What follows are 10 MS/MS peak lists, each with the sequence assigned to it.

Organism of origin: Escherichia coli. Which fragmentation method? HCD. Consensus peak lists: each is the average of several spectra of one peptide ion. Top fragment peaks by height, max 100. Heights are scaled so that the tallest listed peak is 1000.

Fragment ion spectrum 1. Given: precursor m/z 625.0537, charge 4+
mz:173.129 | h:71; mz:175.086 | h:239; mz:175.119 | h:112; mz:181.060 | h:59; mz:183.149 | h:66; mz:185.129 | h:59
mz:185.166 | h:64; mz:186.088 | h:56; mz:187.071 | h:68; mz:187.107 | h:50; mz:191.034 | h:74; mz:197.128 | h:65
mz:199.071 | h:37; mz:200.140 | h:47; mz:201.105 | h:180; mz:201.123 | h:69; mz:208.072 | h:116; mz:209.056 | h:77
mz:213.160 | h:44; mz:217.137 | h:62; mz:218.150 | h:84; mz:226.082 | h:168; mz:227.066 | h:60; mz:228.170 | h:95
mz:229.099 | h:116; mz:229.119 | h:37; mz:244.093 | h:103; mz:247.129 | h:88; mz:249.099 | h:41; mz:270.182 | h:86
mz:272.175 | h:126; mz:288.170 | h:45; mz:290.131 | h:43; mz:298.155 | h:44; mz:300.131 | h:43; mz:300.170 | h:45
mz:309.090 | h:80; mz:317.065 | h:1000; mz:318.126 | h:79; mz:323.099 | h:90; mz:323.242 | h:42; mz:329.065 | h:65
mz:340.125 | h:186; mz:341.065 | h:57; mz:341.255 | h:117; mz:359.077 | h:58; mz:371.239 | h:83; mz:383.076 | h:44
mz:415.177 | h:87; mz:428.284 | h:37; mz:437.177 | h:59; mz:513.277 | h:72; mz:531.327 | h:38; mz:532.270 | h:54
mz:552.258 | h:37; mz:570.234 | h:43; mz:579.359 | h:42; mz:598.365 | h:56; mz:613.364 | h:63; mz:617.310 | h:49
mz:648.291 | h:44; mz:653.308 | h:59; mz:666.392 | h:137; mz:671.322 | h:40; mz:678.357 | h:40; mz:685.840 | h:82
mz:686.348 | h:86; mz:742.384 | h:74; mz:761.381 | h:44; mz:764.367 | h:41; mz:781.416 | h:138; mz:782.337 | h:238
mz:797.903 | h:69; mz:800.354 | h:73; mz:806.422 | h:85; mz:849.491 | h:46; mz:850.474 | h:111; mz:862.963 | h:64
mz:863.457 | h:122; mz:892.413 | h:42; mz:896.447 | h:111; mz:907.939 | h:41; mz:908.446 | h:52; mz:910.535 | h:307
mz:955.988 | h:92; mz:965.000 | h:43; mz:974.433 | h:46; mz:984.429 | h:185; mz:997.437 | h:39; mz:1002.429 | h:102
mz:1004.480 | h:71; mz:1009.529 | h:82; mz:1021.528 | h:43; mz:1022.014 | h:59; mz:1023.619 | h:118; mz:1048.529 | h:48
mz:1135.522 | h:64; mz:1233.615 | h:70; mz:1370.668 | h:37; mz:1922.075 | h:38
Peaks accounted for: 226.082 (b2-H2O), 781.416 (y6), 666.392 (y5), 863.457 (y14²⁺ isotope), 896.447 (y7), 244.093 (b2), 955.988 (y15²⁺), 686.348 (y11²⁺ isotope), 806.422 (y13²⁺), 685.840 (y11²⁺), 1009.529 (y8), 742.384 (y12²⁺), 1233.615 (y10), 797.903 (y13-NH3²⁺), 862.963 (y14²⁺), 227.066 (b2-NH3), 1022.014 (y16²⁺ isotope), 617.310 (y10²⁺), 1021.528 (y16²⁺), 579.359 (y4), 1370.668 (y11)
Candidate sequences:
* ENN(deam)PMWIQLHSHLDDSLYRK, probability 95%
Formula: C110H165N31O34S | Bonds covered: 13 of 19

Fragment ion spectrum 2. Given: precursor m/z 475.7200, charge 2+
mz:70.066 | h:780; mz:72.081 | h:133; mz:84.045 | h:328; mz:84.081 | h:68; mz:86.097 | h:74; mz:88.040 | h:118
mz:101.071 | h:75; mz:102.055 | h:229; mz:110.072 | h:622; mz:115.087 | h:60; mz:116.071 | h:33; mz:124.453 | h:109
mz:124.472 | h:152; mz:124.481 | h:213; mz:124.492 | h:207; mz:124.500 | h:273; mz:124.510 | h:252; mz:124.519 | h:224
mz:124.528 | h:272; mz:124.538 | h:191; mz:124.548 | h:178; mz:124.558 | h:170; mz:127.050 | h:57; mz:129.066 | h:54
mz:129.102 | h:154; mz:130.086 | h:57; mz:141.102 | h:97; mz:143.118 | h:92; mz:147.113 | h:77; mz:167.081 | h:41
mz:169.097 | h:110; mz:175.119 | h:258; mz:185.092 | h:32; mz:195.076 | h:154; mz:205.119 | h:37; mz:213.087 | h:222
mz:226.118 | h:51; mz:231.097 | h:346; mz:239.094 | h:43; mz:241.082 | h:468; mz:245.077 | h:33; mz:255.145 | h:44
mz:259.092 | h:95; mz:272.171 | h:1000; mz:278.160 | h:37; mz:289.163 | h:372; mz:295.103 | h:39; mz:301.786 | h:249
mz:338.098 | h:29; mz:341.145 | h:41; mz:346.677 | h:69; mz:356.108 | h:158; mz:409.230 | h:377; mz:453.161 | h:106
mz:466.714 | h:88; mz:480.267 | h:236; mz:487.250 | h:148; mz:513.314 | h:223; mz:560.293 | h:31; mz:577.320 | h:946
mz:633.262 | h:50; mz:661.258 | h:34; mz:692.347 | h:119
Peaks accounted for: 272.171 (y2), 577.320 (y5), 70.066 (imm(P)), 110.072 (imm(H)), 241.082 (b2-H2O), 409.230 (y3), 289.163 (y5²⁺), 231.097 (a2), 84.045 (imm(E-H2O)), 175.119 (y1), 480.267 (y4), 102.055 (a1), 213.087 (internal-DP), 356.108 (b3-H2O), 692.347 (y6), 88.040 (imm(D)), 169.097 (internal-PA), 453.161 (b4-H2O), 141.102 (internal-PA-CO), 259.092 (b2), 466.714 (p-H2O²⁺), 346.677 (y6²⁺), 255.145 (y2-NH3), 661.258 (b6-H2O), 245.077 (internal-ED), 185.092 (internal-DP-CO), 560.293 (y5-NH3)
Candidate sequences:
* EEDPAHPR, probability 99%
Formula: C39H59N13O15 | Bonds covered: 6 of 7

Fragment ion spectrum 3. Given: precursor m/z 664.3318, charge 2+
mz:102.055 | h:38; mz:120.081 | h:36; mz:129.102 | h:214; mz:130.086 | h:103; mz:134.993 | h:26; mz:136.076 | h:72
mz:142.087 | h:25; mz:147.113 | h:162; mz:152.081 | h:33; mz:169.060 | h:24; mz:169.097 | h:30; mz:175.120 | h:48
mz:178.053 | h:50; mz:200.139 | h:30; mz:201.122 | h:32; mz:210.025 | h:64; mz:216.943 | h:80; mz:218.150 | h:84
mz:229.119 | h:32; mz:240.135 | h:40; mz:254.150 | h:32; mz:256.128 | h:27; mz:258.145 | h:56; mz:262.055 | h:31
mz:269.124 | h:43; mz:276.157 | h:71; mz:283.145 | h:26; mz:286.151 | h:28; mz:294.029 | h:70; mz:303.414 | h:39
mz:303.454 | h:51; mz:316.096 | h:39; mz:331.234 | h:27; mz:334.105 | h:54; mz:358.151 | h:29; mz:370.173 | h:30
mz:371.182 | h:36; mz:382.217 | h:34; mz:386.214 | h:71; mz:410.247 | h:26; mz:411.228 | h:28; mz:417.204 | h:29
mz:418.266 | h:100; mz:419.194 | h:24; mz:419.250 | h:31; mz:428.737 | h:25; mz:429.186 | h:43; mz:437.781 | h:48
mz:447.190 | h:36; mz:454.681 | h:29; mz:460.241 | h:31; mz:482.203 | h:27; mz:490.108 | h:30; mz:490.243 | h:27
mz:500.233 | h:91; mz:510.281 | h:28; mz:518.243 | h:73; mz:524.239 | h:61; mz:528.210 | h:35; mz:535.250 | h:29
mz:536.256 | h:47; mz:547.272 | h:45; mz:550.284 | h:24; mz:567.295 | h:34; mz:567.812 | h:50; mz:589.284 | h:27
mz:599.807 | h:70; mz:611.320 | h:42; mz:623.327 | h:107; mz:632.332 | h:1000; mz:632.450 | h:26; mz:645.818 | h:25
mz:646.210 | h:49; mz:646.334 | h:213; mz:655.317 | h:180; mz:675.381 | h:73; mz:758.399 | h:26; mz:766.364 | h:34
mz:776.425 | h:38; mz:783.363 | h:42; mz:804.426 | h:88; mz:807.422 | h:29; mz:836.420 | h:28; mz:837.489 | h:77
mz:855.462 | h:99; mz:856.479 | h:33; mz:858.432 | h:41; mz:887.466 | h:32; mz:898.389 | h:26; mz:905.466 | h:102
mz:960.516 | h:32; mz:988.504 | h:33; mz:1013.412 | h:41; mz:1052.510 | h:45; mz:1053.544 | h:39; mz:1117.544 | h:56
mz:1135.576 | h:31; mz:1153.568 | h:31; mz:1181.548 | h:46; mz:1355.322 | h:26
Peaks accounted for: 632.332 (p-CH4SO²⁺), 129.102 (y1-H2O), 147.113 (y1), 130.086 (y1-NH3), 905.466 (b7), 804.426 (b6), 675.381 (b5), 518.243 (b8-NH3²⁺), 136.076 (imm(Y)), 276.157 (y2), 599.807 (y9²⁺), 524.239 (y4), 258.145 (y2-H2O), 1117.544 (b9-CH4SO), 567.812 (y9-CH4SO²⁺), 1181.548 (b9), 1052.510 (b8), 269.124 (b2-NH3), 102.055 (a1), 776.425 (a6), 766.364 (y6), 988.504 (b8-CH4SO), 887.466 (b7-H2O), 460.241 (y4-CH4SO), 1153.568 (a9), 286.151 (b2), 589.284 (y5-CH4SO)
Candidate sequences:
* ERLYIETM(ox)EK, probability 99%
Formula: C57H94N14O20S | Bonds covered: 8 of 9

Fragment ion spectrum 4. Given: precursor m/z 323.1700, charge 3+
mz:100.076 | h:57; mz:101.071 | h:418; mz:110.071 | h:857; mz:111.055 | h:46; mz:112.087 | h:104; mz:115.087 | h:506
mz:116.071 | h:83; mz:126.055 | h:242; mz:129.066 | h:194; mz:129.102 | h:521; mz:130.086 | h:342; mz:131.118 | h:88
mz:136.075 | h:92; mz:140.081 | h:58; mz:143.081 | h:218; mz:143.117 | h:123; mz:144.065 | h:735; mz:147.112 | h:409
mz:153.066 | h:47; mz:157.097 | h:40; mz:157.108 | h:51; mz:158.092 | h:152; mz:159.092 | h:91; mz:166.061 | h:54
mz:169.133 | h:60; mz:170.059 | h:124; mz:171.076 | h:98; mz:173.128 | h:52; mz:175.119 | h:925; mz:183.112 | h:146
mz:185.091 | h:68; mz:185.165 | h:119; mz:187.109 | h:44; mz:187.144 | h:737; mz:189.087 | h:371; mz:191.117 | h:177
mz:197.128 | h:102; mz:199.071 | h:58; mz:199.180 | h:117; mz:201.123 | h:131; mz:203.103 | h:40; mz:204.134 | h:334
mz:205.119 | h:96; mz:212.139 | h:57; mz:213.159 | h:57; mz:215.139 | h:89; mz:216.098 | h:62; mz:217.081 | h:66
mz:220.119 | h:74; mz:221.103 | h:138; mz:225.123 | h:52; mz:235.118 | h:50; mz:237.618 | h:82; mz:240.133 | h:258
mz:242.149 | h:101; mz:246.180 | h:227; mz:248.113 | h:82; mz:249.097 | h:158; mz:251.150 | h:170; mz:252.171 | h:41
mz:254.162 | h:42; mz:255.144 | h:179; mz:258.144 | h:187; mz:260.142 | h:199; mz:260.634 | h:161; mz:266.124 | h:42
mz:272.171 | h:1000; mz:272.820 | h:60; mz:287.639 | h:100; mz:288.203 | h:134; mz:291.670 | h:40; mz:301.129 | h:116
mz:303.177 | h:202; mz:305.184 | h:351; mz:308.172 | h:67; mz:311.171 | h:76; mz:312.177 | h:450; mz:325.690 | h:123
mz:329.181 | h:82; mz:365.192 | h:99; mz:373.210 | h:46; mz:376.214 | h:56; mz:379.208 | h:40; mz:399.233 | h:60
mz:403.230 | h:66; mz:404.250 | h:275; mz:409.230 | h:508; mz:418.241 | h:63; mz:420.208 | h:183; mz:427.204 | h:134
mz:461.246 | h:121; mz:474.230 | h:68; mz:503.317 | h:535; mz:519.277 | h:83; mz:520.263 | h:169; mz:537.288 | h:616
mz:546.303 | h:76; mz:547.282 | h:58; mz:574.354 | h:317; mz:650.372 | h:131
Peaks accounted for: 272.171 (y2), 175.119 (y1), 110.071 (imm(H)), 537.288 (y4), 409.230 (y3), 101.071 (imm(Q)), 189.087 (a2), 255.144 (y2-NH3), 520.263 (y4-NH3), 260.634 (y4-NH3²⁺), 158.092 (y1-NH3), 650.372 (y5), 325.690 (y5²⁺), 112.087 (imm(R-NH3)), 205.119 (y3²⁺), 519.277 (y4-H2O), 217.081 (b2), 199.071 (b2-H2O), 376.214 (y6²⁺), 157.108 (y1-H2O), 254.162 (y2-H2O), 379.208 (internal-LQH)
Candidate sequences:
* DTTLQHPR, probability 99%
Formula: C40H66N14O14 | Bonds covered: 6 of 7

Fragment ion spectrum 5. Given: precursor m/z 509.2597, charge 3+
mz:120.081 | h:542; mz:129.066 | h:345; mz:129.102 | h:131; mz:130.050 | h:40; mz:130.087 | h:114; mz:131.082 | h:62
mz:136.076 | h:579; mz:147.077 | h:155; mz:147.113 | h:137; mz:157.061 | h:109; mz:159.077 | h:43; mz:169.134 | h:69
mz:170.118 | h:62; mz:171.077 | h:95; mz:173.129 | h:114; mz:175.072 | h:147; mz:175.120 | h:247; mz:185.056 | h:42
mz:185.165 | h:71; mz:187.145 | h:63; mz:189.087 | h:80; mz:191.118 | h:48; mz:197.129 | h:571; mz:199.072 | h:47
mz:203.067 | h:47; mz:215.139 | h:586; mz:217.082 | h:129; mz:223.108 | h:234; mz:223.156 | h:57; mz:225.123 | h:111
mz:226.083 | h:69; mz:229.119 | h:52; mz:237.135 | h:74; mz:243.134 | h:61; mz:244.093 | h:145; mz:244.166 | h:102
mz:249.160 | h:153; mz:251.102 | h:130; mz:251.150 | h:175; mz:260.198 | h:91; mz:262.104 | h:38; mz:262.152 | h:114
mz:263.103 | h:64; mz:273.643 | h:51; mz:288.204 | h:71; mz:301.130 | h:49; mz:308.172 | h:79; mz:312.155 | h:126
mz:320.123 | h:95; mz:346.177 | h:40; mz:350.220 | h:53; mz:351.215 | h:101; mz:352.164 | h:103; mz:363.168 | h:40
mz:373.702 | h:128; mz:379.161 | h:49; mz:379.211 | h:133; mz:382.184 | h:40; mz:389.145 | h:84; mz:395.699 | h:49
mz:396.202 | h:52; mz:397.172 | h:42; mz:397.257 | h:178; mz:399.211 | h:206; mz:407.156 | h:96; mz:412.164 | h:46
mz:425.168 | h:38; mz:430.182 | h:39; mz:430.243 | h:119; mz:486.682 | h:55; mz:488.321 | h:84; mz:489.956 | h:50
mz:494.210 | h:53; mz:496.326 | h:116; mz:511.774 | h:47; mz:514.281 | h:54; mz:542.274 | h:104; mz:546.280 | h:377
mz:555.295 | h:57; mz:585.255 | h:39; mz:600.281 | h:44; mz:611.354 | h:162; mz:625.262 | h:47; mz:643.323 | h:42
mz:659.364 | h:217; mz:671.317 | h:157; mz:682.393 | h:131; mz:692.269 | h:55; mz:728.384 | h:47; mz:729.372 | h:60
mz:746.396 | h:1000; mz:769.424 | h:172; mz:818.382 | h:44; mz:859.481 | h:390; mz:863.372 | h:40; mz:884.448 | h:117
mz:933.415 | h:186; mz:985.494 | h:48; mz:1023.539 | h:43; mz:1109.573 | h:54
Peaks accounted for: 746.396 (y6), 215.139 (a2), 136.076 (imm(Y)), 120.081 (imm(F)), 859.481 (y7), 546.280 (y4), 175.120 (y1), 223.108 (internal-SY-CO), 659.364 (y5), 399.211 (y3), 147.077 (internal-SS-CO), 175.072 (internal-SS), 244.093 (internal-SSS-H2O), 251.102 (internal-SY), 373.702 (y6²⁺), 312.155 (b3-H2O), 430.243 (y7²⁺), 262.152 (y2), 225.123 (b2-H2O), 157.061 (internal-SS-H2O), 243.134 (b2), 729.372 (y6-NH3), 555.295 (y9²⁺), 1109.573 (y9), 273.643 (y4²⁺), 728.384 (y6-H2O), 511.774 (y8²⁺), 382.184 (y3-NH3), 425.168 (internal-SSSY), 262.104 (internal-SSS)
Candidate sequences:
* EISSSYISLFHSR, probability 99%
Formula: C68H104N18O22 | Bonds covered: 10 of 12

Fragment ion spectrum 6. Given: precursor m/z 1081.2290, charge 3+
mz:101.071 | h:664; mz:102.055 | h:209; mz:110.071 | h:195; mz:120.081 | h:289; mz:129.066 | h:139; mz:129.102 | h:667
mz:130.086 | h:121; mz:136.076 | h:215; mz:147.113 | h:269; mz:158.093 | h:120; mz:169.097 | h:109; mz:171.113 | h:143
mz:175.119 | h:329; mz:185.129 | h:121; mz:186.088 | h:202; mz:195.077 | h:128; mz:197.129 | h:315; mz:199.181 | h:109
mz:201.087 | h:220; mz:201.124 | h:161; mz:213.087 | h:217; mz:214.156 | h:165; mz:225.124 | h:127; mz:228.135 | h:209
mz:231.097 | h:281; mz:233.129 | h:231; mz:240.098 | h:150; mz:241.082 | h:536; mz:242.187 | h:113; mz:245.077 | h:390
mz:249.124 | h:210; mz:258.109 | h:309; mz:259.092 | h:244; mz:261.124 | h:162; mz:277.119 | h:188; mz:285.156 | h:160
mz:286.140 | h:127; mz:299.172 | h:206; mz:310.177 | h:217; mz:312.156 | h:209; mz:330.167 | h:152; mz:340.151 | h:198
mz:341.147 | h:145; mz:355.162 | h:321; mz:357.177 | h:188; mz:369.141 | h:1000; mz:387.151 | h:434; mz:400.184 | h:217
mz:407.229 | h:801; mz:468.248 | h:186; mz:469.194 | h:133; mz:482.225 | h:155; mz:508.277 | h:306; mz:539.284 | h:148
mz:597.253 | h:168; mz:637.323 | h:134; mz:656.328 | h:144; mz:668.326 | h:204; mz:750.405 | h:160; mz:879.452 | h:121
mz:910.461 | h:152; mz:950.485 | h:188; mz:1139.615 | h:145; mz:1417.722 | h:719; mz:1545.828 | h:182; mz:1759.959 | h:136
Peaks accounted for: 369.141 (b3-H2O), 407.229 (y3), 1417.722 (y12), 129.102 (y1-H2O), 101.071 (imm(Q)), 241.082 (b2-H2O), 387.151 (b3), 245.077 (internal-DE), 355.162 (internal-PEQ), 258.109 (internal-EQ), 508.277 (y4), 231.097 (a2), 147.113 (y1), 259.092 (b2), 233.129 (internal-PY-CO), 201.087 (internal-AE), 310.177 (y2), 400.184 (internal-NAVD), 136.076 (imm(Y)), 312.156 (internal-DIT-H2O), 228.135 (internal-LN), 102.055 (a1), 299.172 (internal-LNA), 668.326 (internal-PEQIAE), 186.088 (internal-NA), 357.177 (internal-QLD), 950.485 (y8), 468.248 (internal-PEQI), 1545.828 (y13), 597.253 (b5-H2O), 261.124 (internal-PY), 285.156 (internal-NAV), 750.405 (y6), 482.225 (b4-H2O), 330.167 (internal-DIT), 240.098 (internal-EQ-H2O), 539.284 (internal-PEQIA), 171.113 (internal-AV), 1759.959 (y15), 637.323 (y5), 286.140 (internal-AVD), 879.452 (y7), 130.086 (y1-NH3), 185.129 (internal-IA), 158.093 (internal-NA-CO), 242.187 (internal-LK)
Candidate sequences:
* EEQLDELLNAVDITLKPEQIAELETPYK, probability 90%
Formula: C144H233N33O51 | Bonds covered: 13 of 27

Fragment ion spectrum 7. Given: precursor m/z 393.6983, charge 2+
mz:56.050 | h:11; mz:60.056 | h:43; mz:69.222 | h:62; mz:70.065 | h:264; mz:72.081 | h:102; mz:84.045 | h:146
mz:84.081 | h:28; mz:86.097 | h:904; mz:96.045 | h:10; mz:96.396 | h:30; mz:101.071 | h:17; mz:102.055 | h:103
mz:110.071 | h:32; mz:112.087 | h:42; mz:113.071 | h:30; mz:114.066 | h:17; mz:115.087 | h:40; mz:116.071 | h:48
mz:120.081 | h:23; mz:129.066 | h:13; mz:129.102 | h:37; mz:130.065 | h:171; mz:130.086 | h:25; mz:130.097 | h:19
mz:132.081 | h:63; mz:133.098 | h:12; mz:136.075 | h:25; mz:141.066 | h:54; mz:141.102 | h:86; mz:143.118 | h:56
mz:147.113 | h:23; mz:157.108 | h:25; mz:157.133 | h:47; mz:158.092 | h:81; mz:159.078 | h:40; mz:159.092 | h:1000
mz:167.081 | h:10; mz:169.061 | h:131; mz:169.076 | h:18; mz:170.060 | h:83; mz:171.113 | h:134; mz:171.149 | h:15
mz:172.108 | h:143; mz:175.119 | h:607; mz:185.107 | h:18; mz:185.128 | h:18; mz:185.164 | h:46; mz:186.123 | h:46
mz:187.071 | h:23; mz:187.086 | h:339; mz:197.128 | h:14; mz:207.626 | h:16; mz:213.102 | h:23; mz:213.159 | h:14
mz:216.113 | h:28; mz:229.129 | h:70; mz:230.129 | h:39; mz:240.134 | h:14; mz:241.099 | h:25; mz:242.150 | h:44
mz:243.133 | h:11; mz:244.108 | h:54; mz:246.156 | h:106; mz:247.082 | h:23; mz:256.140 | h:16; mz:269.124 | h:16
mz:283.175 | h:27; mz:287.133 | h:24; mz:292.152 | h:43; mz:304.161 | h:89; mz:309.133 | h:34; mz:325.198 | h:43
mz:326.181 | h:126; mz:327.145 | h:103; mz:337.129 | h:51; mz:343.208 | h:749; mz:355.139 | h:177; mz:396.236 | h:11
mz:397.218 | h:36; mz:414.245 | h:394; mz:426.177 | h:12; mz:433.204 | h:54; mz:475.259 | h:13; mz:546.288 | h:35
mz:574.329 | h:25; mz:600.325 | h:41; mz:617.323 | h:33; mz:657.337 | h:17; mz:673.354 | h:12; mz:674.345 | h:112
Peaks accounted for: 159.092 (imm(W)), 343.208 (y3), 175.119 (y1), 414.245 (y4), 70.065 (imm(P)), 355.139 (b3-H2O), 84.045 (imm(E-H2O)), 169.061 (b2-H2O), 326.181 (y3-NH3), 246.156 (y2), 102.055 (a1), 158.092 (y1-NH3), 229.129 (y2-NH3), 244.108 (internal-GW), 292.152 (y5-NH3²⁺), 325.198 (y3-H2O), 112.087 (imm(R-NH3)), 600.325 (y5), 159.078 (a2), 397.218 (y4-NH3), 216.113 (internal-GW-CO), 157.108 (y1-H2O), 187.071 (b2), 207.626 (y4²⁺), 240.134 (internal-APA), 426.177 (b4-H2O), 396.236 (y4-H2O)
Candidate sequences:
* EGWAPAR, probability 99%
Formula: C35H51N11O10 | Bonds covered: 5 of 6

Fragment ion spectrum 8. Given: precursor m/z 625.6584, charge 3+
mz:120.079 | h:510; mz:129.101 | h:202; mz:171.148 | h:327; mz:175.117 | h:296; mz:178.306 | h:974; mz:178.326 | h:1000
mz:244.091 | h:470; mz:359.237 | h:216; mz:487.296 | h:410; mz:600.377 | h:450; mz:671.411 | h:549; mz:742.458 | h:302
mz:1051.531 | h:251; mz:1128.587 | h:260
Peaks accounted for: 671.411 (y6), 120.079 (imm(F)), 244.091 (b2), 600.377 (y5), 487.296 (y4), 742.458 (y7), 175.117 (y1), 359.237 (y3)
Candidate sequences:
* DQVATLEFNDAALQALR, probability 90%
Formula: C81H131N23O28 | Bonds covered: 7 of 16

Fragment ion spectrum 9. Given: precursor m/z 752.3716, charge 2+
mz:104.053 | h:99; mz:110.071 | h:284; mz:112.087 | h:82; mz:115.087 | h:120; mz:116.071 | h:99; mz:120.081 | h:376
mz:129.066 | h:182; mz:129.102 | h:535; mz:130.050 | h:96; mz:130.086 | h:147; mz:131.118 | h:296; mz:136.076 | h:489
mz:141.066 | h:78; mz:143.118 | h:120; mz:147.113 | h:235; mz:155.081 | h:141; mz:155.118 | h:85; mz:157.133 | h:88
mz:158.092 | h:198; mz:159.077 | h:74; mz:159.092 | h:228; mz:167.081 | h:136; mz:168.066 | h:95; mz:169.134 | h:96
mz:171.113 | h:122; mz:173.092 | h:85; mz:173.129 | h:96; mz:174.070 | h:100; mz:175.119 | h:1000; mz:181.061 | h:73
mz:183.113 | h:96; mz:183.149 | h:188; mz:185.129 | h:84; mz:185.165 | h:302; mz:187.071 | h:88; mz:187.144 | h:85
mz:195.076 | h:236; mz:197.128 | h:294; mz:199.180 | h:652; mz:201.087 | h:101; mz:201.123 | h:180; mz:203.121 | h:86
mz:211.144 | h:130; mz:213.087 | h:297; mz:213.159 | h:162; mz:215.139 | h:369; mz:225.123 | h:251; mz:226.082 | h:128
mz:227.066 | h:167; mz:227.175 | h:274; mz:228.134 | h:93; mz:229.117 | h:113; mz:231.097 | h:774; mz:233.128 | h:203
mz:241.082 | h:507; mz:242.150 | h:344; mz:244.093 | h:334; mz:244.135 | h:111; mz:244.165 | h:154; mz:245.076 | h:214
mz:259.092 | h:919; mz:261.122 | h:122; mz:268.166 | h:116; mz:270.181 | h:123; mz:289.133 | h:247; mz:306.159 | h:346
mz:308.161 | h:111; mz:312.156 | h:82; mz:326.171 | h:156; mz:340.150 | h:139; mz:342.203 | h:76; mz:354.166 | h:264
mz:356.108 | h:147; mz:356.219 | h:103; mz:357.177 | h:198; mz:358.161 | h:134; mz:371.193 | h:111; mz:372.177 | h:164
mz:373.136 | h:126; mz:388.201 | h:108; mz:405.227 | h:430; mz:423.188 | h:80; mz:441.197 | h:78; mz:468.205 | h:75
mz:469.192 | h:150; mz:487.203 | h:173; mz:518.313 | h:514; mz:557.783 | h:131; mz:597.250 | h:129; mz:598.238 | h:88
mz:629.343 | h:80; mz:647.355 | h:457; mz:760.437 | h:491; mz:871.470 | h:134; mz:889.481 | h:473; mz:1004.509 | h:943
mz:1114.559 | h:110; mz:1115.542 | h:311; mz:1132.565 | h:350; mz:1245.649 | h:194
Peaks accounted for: 175.119 (y1), 1004.509 (y8), 259.092 (b2), 231.097 (a2), 518.313 (y4), 241.082 (b2-H2O), 760.437 (y6), 889.481 (y7), 647.355 (y5), 405.227 (y3), 1132.565 (y9), 306.159 (y2), 242.150 (internal-LQ), 244.093 (internal-QD), 1115.542 (y9-NH3), 185.165 (internal-IV-CO), 354.166 (b3-H2O), 289.133 (y2-NH3), 245.076 (internal-DE), 357.177 (internal-LQD), 158.092 (y1-NH3), 1245.649 (y10), 487.203 (internal-DELE), 227.066 (internal-DE-H2O), 372.177 (b3), 213.159 (internal-IV), 340.150 (internal-DEL-H2O), 871.470 (y7-H2O), 358.161 (internal-DEL), 557.783 (y9-H2O²⁺), 597.250 (b5-H2O), 373.136 (internal-QDE), 371.193 (internal-ELQ), 1114.559 (y9-H2O), 388.201 (y3-NH3), 356.219 (internal-LEI), 104.053 (imm(M)), 598.238 (b5-NH3), 112.087 (imm(R-NH3)), 629.343 (y5-H2O), 342.203 (internal-EIV)
Candidate sequences:
* EELQDELEIVMR, probability 99%
Formula: C63H106N16O24S | Bonds covered: 10 of 11

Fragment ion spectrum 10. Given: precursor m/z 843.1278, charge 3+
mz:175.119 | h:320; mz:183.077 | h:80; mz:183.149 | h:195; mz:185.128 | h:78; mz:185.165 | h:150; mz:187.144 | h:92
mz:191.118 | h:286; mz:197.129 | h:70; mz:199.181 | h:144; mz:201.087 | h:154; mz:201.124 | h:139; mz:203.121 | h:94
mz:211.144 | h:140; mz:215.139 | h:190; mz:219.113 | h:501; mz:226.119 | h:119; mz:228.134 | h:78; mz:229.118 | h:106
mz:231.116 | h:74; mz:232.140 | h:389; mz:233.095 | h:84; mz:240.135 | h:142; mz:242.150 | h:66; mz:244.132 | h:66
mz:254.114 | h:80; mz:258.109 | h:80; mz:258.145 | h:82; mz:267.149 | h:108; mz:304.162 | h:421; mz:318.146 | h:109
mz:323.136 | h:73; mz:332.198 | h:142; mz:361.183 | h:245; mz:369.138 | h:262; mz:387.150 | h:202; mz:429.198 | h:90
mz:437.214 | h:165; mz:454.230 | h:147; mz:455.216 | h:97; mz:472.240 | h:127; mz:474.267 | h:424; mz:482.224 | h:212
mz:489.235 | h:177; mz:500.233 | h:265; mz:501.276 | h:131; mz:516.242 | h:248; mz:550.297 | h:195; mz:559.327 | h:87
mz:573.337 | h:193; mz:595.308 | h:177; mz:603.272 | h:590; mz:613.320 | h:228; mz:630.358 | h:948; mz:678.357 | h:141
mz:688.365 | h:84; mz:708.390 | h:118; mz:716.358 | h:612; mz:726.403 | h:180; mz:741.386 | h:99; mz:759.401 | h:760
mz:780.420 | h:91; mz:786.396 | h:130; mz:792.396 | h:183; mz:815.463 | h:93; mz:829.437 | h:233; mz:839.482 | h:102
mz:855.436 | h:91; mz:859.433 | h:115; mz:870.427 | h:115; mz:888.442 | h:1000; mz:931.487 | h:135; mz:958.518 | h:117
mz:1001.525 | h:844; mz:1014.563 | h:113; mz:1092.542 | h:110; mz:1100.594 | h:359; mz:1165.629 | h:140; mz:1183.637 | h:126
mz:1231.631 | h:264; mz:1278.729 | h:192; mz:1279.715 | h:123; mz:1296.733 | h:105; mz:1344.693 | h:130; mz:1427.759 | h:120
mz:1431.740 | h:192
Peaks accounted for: 888.442 (y8), 630.358 (y6), 1001.525 (y9), 759.401 (y7), 474.267 (y4), 232.140 (y2), 1100.594 (y10), 175.119 (y1), 500.233 (b5), 1231.631 (y11), 369.138 (b4-H2O), 361.183 (y3), 613.320 (b6), 482.224 (b5-H2O), 387.150 (b4), 573.337 (y5), 1278.729 (b12-H2O), 1431.740 (y13), 726.403 (b7), 595.308 (b6-H2O), 201.087 (b2), 240.135 (internal-EK-H2O), 1165.629 (b11-H2O), 201.124 (internal-SL), 501.276 (y9²⁺), 472.240 (a5), 1183.637 (b11), 1279.715 (b12-NH3), 1427.759 (b13), 708.390 (b7-H2O), 870.427 (y8-H2O), 1014.563 (y18²⁺), 229.118 (internal-DI), 1296.733 (b12), 839.482 (b8), 741.386 (y7-H2O), 203.121 (internal-MV-CO), 780.420 (y14²⁺), 429.198 (internal-LEEG), 258.145 (internal-EK), 183.077 (b2-H2O), 254.114 (b3-H2O), 258.109 (internal-AAD), 231.116 (internal-MV), 244.132 (a3)
Candidate sequences:
* EAADIILLEKSLMVLEEGVIEGR, probability 99%
Formula: C111H191N27O37S | Bonds covered: 20 of 22